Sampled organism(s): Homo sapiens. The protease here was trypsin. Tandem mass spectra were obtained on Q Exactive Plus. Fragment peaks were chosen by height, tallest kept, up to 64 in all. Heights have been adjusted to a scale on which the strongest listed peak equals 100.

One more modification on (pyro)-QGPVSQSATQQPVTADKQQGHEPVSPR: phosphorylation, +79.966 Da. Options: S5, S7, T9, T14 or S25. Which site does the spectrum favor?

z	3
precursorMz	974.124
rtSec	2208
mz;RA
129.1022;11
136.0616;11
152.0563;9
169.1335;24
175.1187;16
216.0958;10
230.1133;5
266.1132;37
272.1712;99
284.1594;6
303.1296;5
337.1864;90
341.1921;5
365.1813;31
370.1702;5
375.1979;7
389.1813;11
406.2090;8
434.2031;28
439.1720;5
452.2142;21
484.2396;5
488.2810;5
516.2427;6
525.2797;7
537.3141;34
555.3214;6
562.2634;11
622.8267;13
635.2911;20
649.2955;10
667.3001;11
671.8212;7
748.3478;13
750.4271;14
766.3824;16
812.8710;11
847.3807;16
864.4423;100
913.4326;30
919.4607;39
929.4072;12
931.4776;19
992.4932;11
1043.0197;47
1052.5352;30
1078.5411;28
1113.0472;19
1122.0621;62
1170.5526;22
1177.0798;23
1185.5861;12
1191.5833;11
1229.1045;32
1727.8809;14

y3 at 439.1720, y5 at 635.2911 and y11^2 at 671.8212 can be explained by S25 but not by T14. The fragment evidence, y5 at 635.2911, y11^2 at 671.8212 and y16^2 at 913.4326, agrees with S25 but not with T9. Checked against y5 at 635.2911, b7 at 667.3001 and y16^2 at 913.4326: S25 fits, no fit for S7. Site assignment: S25 ((pyro)-QGPVSQSATQQPVTADKQQGHEPVS(ph)PR).

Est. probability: 99%
Fragment assignments: 175.1187: y1, 216.0958: int. SQ, 230.1133: int. TQ, 266.1132: b3, 272.1712: y2, 284.1594: int. PVS, 303.1296: int. SQS, 337.1864: a4, 341.1921: y3-H3PO4, 365.1813: b4, 434.2031: b5-H2O, 439.1720: y3, 452.2142: b5, 484.2396: int. PVTAD, 537.3141: y5-H3PO4, 562.2634: b6-H2O, 622.8267: y11-H3PO4^2, 635.2911: y5, 649.2955: b7-H2O, 667.3001: b7, 671.8212: y11^2, 766.3824: y14-H3PO4^2, 864.4423: y16-H3PO4^2, 913.4326: y16^2, 992.4932: y18-H3PO4^2, 1043.0197: y19-H3PO4^2, 1078.5411: y20-H3PO4^2, 1122.0621: y21-H3PO4^2, 1727.8809: y16-H3PO4